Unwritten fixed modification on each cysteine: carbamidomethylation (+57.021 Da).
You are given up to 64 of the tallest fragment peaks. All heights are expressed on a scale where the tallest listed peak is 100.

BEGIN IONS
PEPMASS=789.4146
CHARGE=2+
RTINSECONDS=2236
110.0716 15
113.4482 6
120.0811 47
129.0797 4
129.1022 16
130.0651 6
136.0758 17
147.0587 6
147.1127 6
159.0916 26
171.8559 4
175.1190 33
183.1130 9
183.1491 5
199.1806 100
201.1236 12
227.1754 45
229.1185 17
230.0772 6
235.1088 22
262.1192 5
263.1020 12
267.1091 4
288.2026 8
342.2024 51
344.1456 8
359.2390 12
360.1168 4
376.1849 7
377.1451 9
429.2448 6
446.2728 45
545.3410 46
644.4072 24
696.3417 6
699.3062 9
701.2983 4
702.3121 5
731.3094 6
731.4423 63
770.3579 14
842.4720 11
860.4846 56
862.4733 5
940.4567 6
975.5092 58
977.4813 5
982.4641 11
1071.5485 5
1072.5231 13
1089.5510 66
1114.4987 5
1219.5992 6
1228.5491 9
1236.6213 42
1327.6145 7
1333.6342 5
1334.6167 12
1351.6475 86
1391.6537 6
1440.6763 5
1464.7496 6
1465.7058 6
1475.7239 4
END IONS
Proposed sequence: ILDFNDESVVSALR (confidence 99%)
Mods: none
Formula: C69H112N18O24
Precursor mass error: +3.1 ppm
Share of listed intensity explained: 78%
Bond coverage: 12 of 13
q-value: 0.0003
From protein: DUF7596 domain-containing protein (M513_02030, A0A085N294)
Location: 310-323
Organism: Trichuris suis
Order taken from the database: none
Annotated peaks: imm(F) = 120.08 | y1 = 175.12 | a2 = 199.18 | internal-LD-CO = 201.12 | b2 = 227.18 | internal-LD = 229.12 | internal-ND = 230.08 | internal-DF-CO = 235.11 | internal-FN = 262.12 | internal-DF = 263.10 | y2 = 288.20 | b3 = 342.20 | y3 = 359.24 | internal-LDF = 376.18 | internal-DFN = 377.15 | y4-NH3 = 429.24 | y4 = 446.27 | y5 = 545.34 | y6 = 644.41 | y7 = 731.44 | y8-H2O = 842.47 | y8 = 860.48 | y9 = 975.51 | y10-H2O = 1071.55 | y10-NH3 = 1072.52 | y10 = 1089.55 | y11 = 1236.62 | y12-H2O = 1333.63 | y12-NH3 = 1334.62 | y12 = 1351.65

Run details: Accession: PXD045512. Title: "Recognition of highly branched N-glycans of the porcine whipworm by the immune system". The sample was taken from Trichuris suis. Protein cleavage by trypsin. The peptides were measured on Q Exactive.